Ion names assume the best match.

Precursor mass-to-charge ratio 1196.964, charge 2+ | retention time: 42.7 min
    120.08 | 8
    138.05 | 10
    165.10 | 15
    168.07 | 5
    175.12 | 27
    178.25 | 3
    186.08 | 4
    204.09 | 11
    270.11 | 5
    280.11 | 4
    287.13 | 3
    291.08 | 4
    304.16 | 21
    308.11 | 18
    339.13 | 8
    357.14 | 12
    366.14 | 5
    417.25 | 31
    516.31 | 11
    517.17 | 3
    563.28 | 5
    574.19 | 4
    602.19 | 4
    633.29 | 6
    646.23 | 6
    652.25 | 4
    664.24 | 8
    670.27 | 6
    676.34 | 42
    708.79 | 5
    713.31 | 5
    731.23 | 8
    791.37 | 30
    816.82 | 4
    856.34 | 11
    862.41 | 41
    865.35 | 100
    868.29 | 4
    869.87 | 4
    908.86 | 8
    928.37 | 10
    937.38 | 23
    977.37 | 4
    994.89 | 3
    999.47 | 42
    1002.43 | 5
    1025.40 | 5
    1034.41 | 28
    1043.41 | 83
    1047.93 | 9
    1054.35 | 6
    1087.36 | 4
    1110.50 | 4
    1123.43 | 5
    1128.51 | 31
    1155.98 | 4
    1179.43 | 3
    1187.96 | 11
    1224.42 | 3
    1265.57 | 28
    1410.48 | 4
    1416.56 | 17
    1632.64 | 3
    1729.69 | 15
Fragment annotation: 175.12 is y1; 304.16 is y2; 417.25 is y3; 516.31 is y4; 676.34 is y5; 791.37 is y6; 862.41 is y7; 999.47 is y8; 1128.51 is y9; 1265.57 is y10; 633.29 is y10^2; 1416.56 is y11; 708.79 is y11^2; 1632.64 is y13; 816.82 is y13^2; 1729.69 is y14; 865.35 is y14^2; 908.86 is y15^2; 937.38 is y16^2; 994.89 is y17^2; 1043.41 is y18^2; 1123.43 is y19^2; 308.11 is b2; 664.24 is b6; 977.37 is b9; 287.13 is y2-NH3; 1110.50 is y9-H2O; 856.34 is y14-H2O^2; 928.37 is y16-H2O^2; 1034.41 is y18-H2O^2; 646.23 is b6-H2O; 280.11 is a2; 1187.96 is precursor-H2O^2; 270.11 is internal PDG; 357.14 is internal PDGS; 602.19 is internal PSEC(triox)H; 731.23 is internal PSEC(triox)HE; 120.08 is F immonium
Peptide call: FC(cam)PDGSPSEC(triox)HEHADC(cam)VLER 0.90
PTMs: carbamidomethylation on C2, trioxidation on C10 and carbamidomethylation on C16
Chemical formula: C95H141N29O38S3
Intensity explained: 83%
Cleavages seen: 18 of 19
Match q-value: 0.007
Source protein: Cartilage oligomeric matrix protein (COMP, P49747)
Order not shown by the fragments: S8-E9

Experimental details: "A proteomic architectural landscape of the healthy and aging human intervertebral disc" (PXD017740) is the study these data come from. In terms of species, the sample is from Homo sapiens. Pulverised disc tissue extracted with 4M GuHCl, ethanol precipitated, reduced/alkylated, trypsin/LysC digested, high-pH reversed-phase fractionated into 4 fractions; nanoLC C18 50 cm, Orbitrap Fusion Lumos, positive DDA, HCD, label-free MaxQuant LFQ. The sample: material: intervertebral disc; extract: 4M guanidine hydrochloride extract, tryptic peptides; fraction: high pH reversed-phase fraction 2. Digest: trypsin. Instrument: Orbitrap Fusion Lumos; fragmentation: HCD.